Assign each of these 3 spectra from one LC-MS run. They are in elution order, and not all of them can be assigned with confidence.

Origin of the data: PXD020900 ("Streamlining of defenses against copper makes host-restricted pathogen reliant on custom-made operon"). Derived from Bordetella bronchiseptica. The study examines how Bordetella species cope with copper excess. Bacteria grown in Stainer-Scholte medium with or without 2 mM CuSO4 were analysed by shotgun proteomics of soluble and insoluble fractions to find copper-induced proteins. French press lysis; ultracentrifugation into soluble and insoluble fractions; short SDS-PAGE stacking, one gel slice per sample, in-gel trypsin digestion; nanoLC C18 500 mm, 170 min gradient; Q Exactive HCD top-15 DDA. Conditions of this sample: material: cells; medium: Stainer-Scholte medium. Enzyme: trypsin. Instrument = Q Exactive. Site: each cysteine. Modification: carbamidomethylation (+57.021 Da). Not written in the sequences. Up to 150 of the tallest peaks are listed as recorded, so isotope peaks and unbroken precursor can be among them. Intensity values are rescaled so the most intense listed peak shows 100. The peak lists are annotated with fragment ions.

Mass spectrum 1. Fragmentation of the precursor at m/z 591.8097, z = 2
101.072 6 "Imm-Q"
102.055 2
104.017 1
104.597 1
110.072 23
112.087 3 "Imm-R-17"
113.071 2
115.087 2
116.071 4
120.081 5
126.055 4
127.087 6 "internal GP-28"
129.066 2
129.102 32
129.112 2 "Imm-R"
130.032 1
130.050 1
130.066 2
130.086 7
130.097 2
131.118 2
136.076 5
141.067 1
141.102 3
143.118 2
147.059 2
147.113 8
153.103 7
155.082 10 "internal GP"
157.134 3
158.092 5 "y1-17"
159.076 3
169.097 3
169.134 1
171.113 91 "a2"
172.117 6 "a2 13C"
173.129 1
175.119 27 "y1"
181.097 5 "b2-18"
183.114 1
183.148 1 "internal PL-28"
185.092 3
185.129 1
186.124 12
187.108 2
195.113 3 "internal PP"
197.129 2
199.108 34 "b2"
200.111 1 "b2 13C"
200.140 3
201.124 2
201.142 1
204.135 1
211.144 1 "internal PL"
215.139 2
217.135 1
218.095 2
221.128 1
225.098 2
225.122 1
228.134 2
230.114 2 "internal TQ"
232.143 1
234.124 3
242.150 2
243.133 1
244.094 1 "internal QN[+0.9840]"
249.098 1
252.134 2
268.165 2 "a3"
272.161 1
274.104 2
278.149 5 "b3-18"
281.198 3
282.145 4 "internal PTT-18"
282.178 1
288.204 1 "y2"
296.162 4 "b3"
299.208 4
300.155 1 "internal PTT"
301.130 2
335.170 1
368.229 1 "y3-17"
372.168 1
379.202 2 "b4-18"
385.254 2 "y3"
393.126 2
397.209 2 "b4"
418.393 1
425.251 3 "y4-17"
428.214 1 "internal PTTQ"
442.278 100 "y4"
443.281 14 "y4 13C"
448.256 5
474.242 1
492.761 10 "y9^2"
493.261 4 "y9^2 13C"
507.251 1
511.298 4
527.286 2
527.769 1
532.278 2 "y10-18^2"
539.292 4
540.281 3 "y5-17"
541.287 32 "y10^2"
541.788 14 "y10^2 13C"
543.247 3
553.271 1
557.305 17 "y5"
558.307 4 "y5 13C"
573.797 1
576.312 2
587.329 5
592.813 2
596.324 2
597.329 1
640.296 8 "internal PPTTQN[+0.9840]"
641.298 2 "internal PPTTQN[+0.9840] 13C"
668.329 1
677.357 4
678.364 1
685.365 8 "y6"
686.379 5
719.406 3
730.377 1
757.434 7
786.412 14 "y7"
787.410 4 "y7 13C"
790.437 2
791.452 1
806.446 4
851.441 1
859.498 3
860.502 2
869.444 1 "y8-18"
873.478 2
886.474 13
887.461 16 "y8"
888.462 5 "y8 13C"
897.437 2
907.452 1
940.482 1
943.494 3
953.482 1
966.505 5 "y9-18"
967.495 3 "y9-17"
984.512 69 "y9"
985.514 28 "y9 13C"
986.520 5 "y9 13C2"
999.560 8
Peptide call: TPPTTQN[+0.9840]GPLR (very strong, 99%)

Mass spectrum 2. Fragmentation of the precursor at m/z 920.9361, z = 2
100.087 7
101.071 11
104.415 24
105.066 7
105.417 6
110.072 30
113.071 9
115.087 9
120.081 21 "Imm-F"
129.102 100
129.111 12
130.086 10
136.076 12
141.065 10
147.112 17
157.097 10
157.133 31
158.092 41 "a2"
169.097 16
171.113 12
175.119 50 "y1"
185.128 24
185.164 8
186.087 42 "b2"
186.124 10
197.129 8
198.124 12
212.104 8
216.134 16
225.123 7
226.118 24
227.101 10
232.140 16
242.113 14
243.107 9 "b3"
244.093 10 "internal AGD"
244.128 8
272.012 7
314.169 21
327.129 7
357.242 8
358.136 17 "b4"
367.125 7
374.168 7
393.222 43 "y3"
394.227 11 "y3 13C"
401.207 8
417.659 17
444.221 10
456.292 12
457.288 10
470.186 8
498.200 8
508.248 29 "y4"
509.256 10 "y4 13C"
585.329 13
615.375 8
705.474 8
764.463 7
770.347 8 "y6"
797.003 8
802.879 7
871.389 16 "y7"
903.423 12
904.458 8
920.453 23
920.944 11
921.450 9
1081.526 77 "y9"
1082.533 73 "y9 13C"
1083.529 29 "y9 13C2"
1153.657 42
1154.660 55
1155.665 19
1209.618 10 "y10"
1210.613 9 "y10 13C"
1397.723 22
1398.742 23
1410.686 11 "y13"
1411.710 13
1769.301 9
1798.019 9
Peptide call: NAGDAGGSKPITFDDFAR as its M+2 isotope (very strong, 99%)

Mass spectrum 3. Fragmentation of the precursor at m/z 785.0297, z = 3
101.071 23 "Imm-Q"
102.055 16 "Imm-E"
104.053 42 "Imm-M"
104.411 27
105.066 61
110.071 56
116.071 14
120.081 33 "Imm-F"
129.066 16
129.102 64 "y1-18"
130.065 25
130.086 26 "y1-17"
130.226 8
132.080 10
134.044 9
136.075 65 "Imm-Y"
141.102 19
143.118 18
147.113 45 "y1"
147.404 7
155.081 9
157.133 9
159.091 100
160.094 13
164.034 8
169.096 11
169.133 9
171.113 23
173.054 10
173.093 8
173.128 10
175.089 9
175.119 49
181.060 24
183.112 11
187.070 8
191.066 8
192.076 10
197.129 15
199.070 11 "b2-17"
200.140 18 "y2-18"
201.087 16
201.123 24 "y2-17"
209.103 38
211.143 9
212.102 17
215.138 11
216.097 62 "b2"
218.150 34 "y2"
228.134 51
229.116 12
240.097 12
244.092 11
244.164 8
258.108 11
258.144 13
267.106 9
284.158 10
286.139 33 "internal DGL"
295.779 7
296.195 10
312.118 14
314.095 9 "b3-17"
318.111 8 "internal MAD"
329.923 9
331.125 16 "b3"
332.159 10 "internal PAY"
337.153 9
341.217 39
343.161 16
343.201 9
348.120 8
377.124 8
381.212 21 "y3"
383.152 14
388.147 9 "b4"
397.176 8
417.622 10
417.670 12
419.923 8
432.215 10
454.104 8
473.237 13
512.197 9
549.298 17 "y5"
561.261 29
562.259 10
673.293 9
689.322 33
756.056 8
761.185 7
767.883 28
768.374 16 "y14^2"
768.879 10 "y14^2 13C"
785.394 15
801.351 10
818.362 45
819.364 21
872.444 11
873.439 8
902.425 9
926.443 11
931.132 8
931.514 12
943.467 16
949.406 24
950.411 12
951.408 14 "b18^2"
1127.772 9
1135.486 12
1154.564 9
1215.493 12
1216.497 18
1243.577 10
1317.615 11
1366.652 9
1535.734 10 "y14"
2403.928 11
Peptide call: SQDGLMADPN[+0.9840]SERPGFTPAYAK (moderate, 70%); SQDGLMADPNSERPGFTPAYAK as its M+1 isotope (very weak, 20%)
Either deamidation, or the instrument picked a heavier isotope.